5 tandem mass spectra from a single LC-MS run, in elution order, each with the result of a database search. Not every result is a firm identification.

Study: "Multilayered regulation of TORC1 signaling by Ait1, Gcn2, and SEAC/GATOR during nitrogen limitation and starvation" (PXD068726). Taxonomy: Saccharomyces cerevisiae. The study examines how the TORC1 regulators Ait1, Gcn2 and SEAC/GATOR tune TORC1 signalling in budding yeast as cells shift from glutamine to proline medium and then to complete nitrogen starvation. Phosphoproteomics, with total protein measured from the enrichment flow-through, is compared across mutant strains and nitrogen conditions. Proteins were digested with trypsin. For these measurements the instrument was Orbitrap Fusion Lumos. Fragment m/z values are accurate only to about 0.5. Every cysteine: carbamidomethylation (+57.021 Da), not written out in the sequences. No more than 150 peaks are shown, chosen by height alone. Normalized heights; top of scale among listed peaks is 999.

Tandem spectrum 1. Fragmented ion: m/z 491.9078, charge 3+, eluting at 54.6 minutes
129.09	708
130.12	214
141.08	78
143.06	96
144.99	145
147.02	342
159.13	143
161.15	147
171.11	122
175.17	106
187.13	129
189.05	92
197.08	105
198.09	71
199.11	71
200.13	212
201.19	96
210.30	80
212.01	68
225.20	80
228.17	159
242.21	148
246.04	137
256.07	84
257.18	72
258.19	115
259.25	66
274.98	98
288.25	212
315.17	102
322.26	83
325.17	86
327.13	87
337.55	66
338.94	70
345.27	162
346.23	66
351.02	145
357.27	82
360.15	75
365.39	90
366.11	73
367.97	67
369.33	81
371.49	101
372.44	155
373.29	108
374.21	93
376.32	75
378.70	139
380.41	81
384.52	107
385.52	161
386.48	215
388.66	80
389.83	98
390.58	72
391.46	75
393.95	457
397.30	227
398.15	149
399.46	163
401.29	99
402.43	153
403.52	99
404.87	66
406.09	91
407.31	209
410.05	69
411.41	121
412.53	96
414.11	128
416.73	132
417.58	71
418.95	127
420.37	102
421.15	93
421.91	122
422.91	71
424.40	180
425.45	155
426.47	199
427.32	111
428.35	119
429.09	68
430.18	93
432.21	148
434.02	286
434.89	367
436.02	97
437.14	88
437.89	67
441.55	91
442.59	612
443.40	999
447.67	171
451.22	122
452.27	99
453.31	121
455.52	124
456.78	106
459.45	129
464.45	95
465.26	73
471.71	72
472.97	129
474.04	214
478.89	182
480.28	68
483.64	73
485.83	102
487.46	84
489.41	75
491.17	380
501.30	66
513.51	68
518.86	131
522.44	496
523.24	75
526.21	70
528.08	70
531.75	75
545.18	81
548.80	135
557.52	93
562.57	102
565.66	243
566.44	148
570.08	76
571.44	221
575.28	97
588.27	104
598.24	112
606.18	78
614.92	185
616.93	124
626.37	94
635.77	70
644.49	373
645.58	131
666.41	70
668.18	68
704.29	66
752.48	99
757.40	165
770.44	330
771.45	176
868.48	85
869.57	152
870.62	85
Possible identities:
1) SGTSSSVSLRS[Phospho]PTK [low, 45%]
2) SGTSSSVS[Phospho]LRSPTK [low, 40%]
3) SGTSSSVSLRSPT[Phospho]K [very low, 10%]
Peak assignments (first sequence):
y1-H2O 129.09
b2 144.99
y1 147.02
b3 246.04
y3 345.27
y7^2 434.89
precursor-H3PO4^3 459.45
y10-H3PO4^2 522.44
y10^2 571.44
b7 606.18
y11^2 614.92
y5 668.18
y7 868.48

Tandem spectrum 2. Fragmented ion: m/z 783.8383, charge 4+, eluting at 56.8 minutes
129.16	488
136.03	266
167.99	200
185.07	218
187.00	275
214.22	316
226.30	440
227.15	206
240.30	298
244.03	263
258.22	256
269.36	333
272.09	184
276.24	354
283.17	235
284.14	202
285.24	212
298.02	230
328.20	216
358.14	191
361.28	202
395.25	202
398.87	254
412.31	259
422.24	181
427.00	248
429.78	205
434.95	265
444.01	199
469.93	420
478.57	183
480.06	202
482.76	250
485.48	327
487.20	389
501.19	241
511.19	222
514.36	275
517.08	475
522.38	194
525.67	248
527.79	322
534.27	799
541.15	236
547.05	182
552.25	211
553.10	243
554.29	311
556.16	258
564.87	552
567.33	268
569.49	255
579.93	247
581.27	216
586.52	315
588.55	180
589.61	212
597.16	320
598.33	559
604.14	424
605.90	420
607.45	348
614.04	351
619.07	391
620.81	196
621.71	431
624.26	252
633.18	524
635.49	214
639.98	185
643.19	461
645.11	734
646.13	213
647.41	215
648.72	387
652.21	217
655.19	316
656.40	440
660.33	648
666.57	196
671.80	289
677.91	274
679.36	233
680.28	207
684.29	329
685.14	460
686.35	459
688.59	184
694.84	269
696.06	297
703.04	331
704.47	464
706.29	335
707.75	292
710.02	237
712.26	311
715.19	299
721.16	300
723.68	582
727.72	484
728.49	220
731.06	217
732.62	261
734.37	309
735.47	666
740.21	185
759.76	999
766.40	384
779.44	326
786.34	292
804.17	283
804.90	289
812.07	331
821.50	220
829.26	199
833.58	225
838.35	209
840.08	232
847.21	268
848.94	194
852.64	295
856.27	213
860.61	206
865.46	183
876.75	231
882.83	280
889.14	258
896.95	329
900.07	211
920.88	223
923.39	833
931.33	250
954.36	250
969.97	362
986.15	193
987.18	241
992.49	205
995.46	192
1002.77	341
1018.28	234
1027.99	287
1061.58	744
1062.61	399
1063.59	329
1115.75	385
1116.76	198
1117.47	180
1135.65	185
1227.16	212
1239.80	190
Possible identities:
1) KPSIGGDKSEEDGEGEDDKS[Phospho]EETVEETR [medium, 65%]
2) KPSIGGDKSEEDGEGEDDKSEET[Phospho]VEETR [very low, 10%]
3) KPSIGGDKS[Phospho]EEDGEGEDDKSEETVEETR [very low, 5%]
4) anything else [very low, 20%]
Peak assignments (first sequence):
b2 226.30
y2 276.24
a3 285.24
b7^2 328.20
y4 534.27
b11^2 564.87
y5 633.18
b7 655.19
y18^3 712.26
y6 734.37
precursor-H3PO4^4 759.76
precursor-H2O^4 779.44
b18^2 923.39
y26^3 969.97
y8 992.49
y17^2 1002.77
y9-H3PO4 1061.58
y9-H3PO4 isotope 1062.61
b21^2 1135.65
y21^2 1239.80

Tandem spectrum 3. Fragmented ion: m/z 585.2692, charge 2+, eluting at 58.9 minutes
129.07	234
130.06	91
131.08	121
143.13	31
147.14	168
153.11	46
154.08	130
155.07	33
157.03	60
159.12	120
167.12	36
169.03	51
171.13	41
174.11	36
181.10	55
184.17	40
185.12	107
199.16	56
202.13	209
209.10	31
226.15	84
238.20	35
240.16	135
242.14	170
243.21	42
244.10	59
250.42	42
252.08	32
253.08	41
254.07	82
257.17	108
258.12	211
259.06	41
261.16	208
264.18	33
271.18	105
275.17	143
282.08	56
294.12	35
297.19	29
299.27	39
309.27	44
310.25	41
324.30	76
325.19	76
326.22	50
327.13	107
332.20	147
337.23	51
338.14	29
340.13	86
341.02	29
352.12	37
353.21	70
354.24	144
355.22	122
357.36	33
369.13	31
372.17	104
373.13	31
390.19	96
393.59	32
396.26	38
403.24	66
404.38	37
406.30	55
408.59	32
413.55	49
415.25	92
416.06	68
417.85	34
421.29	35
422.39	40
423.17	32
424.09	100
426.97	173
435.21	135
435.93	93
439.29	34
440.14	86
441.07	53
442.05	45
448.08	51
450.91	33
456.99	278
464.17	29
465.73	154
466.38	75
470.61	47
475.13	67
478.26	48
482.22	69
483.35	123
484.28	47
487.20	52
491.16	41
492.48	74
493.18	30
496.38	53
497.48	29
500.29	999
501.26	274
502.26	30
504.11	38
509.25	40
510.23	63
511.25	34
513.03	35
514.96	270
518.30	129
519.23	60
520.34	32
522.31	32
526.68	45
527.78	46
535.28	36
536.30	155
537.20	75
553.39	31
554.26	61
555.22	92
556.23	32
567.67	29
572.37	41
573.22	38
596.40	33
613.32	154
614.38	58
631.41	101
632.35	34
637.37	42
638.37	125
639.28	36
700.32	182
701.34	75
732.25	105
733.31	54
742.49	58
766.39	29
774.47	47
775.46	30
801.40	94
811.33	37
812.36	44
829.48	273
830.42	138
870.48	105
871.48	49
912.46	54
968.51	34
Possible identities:
1) SNS[Phospho]TSLPAANK [medium, 70%]
2) SNST[Phospho]SLPAANK [very low, 15%]
3) SNSTS[Phospho]LPAANK [very low, 5%]
4) S[Phospho]NSTSLPAANK [very low, 5%]
Peak assignments (first sequence):
y1-H2O 129.07
y1 147.14
a2 174.11
b2-H2O 184.17
b2-NH3 185.12
b2 202.13
y2-NH3 244.10
y2 261.16
b3-H3PO4 271.18
y3 332.20
b3-NH3 352.12
b3 369.13
b4-H3PO4 372.17
b4-H3PO4 isotope 373.13
y4 403.24
y9-H3PO4^2 435.93
y5 500.29
y5 isotope 501.26
precursor-H3PO4^2 536.30
b6-H3PO4 572.37
y6 613.32
y6 isotope 614.38
y7 700.32
y7 isotope 701.34
y8 801.40
b9-H3PO4 811.33
y9-H3PO4 870.48
y9-H3PO4 isotope 871.48
y9 968.51

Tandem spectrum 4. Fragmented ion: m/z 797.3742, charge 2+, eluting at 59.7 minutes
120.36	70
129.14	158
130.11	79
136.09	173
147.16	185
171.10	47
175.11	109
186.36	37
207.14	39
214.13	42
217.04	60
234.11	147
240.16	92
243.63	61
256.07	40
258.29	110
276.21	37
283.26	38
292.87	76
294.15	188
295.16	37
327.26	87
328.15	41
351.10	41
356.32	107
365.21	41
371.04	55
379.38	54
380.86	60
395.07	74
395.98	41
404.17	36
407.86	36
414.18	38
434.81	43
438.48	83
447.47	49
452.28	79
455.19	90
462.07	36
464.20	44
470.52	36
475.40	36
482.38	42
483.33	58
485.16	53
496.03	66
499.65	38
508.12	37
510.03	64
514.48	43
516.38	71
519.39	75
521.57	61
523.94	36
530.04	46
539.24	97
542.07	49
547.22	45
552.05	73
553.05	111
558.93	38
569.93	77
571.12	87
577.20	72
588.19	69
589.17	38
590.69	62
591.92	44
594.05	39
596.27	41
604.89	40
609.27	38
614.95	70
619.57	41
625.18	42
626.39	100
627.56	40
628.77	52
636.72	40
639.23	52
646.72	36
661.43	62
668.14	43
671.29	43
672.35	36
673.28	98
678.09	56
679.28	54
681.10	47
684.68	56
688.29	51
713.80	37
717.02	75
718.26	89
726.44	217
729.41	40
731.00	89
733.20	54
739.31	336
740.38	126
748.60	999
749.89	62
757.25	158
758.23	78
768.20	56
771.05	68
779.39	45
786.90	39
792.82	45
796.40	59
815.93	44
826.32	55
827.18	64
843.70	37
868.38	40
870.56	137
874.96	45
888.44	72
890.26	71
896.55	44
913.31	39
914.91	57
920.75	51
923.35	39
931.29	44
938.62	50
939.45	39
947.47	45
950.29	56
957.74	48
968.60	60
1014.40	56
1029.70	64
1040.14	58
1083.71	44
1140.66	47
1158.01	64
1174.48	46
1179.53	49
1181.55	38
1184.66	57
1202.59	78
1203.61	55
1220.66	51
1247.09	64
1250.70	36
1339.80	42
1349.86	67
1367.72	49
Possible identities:
1) RT[Phospho]SQSQSLSGSTFK [fairly high, 85%]
2) RTS[Phospho]QSQSLSGSTFK [very low, 10%]
Peak assignments (first sequence):
a1 or y1-H2O 129.14
y1 147.16
b2-H3PO4 240.16
y2 294.15
b3-H3PO4 327.26
y3 395.07
b4-H3PO4 455.19
y5 539.24
b4 553.05
y6 626.39
y6 isotope 627.56
y7 739.31
precursor-H3PO4^2 748.60
b7-H3PO4 757.25
b7-H3PO4 isotope 758.23
b6 768.20
y8 826.32
b8-H3PO4 870.56
b10-H3PO4 1014.40
b11-H2O 1181.55
b12-H3PO4 1202.59
b12-H3PO4 isotope 1203.61

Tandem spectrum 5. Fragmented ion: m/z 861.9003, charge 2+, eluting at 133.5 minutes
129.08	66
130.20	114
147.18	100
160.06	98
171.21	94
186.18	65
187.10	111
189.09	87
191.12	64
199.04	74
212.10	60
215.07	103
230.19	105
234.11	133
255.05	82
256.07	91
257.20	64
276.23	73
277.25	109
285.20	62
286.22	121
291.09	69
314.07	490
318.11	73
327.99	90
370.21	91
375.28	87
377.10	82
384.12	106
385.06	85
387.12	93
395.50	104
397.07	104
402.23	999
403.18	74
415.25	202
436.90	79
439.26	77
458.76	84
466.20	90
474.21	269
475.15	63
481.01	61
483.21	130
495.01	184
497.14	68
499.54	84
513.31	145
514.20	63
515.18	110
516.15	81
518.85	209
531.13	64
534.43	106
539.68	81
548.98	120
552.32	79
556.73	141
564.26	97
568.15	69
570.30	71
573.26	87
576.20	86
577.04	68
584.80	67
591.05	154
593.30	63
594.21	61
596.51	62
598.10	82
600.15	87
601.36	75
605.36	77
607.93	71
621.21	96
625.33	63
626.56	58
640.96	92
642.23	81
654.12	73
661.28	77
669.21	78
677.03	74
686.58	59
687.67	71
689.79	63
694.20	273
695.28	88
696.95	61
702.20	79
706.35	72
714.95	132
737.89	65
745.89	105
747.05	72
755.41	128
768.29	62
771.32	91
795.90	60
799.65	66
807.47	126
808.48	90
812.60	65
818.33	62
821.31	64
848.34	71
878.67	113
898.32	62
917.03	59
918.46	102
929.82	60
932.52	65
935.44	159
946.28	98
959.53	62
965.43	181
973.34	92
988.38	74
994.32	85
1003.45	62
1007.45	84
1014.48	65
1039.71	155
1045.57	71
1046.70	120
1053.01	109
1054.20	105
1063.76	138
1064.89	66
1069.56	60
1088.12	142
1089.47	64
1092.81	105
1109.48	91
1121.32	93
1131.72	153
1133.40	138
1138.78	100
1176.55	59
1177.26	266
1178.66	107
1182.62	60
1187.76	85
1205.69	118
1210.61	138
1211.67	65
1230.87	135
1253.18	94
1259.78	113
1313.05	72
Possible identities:
1) S[Phospho]FPTFQQLYEPGTK [fairly high, 95%]
Peak assignments:
y1-H2O 129.08
y1 147.18
y2-H2O 230.19
b3-H3PO4 314.07
a3 384.12
y4 402.23
y4 isotope 403.18
b4-H3PO4 415.25
y5-H2O or b4 513.31
b5-H2O 642.23
y6 694.20
y6 isotope 695.28
b6-NH3 771.32
y7 807.47
b7-H3PO4 818.33
b7-H2O 898.32
y8-NH3 918.46
y8 935.44
y9-H2O 1045.57
y10 1210.61
y10 isotope 1211.67